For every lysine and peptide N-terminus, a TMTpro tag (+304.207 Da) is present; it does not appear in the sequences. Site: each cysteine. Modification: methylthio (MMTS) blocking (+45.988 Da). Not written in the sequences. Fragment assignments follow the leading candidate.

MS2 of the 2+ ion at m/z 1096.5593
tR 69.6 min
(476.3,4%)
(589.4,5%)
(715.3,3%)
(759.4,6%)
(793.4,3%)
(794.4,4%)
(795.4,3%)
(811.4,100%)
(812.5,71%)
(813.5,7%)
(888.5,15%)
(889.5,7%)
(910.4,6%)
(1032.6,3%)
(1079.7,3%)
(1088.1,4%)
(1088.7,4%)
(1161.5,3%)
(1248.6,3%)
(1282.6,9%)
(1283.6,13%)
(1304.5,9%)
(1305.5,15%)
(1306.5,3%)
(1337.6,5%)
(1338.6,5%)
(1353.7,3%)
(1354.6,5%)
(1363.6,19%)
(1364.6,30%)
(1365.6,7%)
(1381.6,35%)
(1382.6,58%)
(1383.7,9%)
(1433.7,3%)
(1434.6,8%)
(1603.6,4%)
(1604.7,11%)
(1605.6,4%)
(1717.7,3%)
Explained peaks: y8 811.4 | y9 +V 910.4 | y13 1304.5 | y14 +E 1433.7 | y16 +GL 1603.6 | b2 +GN 476.3 | b3 +L 589.4 | b5 +GL 759.4 | b6 +E 888.5 | b8 +GS 1032.6 | b10 +CT 1282.6 | b11 +V 1381.6 | y8-NH3 794.4 | b11-H2O 1363.6 | b11-NH3 1364.6 | a11 1353.7 | b6 13C 889.5 | b11-NH3 13C 1365.6
Matches:
1) GNLGLEGSCTVPPNVATGR - probable, 90%
PTMs: only the fixed ones
Formula: C85[13C]7H155N25[15N]2O30S2
Theoretical neutral mass: 2191.1050 Da
Error: -0.4 ppm
Intensity explained: 53%
Protein: ALK tyrosine kinase receptor (ALK, Q9UM73)
Residues: 1531-1549
Species: Homo sapiens
Order not shown by the fragments: G1-N2, G4-L5, G7-S8, C9-T10, P12-R19

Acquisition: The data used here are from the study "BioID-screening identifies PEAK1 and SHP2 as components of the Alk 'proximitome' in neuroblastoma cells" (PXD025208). This sample is of Homo sapiens origin. The study used BioID proximity labelling to identify proteins near the receptor tyrosine kinase ALK in neuroblastoma cells. Cells expressing inducible ALK-BirA* fusions were stimulated with ALKAL ligands with or without the ALK inhibitor lorlatinib. Biotinylated proteins were pulled down and quantified by TMT multiplexing. Recorded for this sample: strain: neuroblastoma cell line expressing inducible ALK-BirA*; material: cells; extract: streptavidin pull-down of biotinylated proteins. Protease used: trypsin. Measured on Orbitrap Fusion Lumos (CID). Low-resolution MS/MS; allow 0.5 m/z on fragment masses.